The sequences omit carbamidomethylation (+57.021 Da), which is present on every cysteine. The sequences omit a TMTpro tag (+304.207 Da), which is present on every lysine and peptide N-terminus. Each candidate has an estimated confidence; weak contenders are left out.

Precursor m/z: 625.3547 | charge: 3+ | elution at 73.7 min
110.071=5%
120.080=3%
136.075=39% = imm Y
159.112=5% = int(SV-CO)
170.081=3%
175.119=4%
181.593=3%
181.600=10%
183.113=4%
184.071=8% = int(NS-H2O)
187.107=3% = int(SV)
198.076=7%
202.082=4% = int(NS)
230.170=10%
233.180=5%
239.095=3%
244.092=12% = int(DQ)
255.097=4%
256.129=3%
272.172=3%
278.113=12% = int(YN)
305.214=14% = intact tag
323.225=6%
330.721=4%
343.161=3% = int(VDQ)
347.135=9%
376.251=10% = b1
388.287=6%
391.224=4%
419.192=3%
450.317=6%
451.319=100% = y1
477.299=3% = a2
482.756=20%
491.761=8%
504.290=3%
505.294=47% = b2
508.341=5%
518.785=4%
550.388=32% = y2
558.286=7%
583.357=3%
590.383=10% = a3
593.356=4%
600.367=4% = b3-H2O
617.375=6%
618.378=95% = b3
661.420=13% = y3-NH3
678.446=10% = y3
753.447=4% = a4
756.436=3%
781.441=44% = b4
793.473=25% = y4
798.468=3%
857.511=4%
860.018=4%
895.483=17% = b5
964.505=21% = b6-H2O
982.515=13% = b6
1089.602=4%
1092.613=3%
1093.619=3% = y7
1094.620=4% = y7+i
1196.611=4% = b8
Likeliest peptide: AEIYNSVDQVK
Confidence in the match: 0.99
Chemical formula: C71[13C]14H138N16[15N]4O26; Cleavages seen: 10 of 10; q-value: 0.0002; Protein: 17-beta-hydroxysteroid dehydrogenase 13 (Hsd17b13, Q8VCR2); Location: 98-108; Species: Mus musculus

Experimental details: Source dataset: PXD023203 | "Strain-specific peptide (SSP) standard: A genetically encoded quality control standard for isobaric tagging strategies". The analysed material came from Mus musculus. Experimental condition: material: liver; mixed channels: liver from 8 mouse strains (129S1/SvImJ, A/J, C57BL/6J, CAST/EiJ, NOD/ShiLtJ, NZO/HlLtJ, PWK/PhJ, WSB/EiJ). The proteins had been digested by trypsin. Recorded with HCD fragmentation (instrument: Orbitrap Eclipse).